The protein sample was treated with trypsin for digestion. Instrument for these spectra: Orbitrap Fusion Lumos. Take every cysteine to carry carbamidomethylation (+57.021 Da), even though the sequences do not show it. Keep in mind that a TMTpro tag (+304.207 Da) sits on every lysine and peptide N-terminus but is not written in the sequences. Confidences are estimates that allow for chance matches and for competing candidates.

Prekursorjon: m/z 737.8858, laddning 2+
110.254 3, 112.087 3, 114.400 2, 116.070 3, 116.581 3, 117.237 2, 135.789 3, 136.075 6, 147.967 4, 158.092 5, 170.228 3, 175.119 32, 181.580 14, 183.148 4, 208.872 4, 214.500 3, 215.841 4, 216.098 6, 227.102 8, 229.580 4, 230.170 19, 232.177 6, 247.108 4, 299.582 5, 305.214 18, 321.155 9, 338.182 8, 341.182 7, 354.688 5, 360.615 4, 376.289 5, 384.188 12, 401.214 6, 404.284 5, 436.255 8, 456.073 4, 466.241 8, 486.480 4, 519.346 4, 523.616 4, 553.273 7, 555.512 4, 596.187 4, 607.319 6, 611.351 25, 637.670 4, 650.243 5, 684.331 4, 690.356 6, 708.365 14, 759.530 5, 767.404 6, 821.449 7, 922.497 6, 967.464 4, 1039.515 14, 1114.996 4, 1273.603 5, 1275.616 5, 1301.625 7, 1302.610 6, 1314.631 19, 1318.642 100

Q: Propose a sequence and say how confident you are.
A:
1. MGNTLTSQYR: 0.99

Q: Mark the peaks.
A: 175.119 (y1 +R), 338.182 (y2 +Y), 466.241 (y3 +Q), 553.273 (y4 +S), 767.404 (y6 +LT), 1039.515 (y9 +GNT), 436.255 (b1 +M), 607.319 (b3 +GN), 708.365 (b4 +T), 821.449 (b5 +L), 922.497 (b6 +T), 158.092 (y1-NH3), 321.155 (y2-NH3), 690.356 (b4-H2O), 112.087 (R-NH3 immonium), 136.075 (Y immonium), 305.214 (whole tag)

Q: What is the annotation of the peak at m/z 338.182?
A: The annotation at m/z 338.182 is y2, which stands for the last 2 residues (YR), charge 1+.

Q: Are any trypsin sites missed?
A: The peptide contains none.

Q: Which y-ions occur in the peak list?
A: y1, y2, y3, y4, y6 and y9.

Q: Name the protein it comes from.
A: Embigin (Emb, P21995), residues 122 to 131.